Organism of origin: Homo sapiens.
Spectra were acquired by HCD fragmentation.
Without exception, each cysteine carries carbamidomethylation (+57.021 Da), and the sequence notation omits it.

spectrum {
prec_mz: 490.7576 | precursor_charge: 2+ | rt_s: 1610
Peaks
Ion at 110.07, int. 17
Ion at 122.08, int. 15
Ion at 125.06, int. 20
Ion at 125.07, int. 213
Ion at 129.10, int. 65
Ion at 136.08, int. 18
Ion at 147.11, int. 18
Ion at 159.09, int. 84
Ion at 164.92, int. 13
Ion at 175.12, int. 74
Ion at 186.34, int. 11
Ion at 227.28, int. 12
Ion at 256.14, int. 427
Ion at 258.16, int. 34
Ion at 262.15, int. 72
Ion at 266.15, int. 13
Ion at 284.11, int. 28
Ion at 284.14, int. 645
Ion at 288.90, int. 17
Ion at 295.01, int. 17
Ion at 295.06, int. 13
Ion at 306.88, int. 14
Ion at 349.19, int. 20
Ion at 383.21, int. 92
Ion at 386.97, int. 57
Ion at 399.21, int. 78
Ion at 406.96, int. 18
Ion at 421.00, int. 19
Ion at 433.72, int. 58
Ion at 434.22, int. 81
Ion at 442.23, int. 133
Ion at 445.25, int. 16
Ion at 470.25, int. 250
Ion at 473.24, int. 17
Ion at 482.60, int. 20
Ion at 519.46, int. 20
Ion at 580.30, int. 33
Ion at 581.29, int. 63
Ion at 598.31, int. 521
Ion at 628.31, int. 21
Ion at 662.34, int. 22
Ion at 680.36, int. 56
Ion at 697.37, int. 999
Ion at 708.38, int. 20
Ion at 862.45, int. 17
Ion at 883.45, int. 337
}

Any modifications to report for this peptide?
No, none to report.

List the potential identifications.
PWVQAHSR
Assignment confidence: 99%
Alternatives: -

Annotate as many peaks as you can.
{"110.07": "H immonium", "159.09": "W immonium", "175.12": "y1", "256.14": "a2", "262.15": "y2", "284.14": "b2", "349.19": "y6++", "383.21": "b3", "399.21": "y3", "433.72": "y7-NH3++", "442.23": "y7++", "470.25": "y4", "580.30": "y5-H2O", "581.29": "y5-NH3", "598.31": "y5", "697.37": "y6", "883.45": "y7"}

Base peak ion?
m/z 697.37 is labelled y6, which refers to the last 6 residues (VQAHSR), charge 1+.

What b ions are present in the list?
b2 and b3.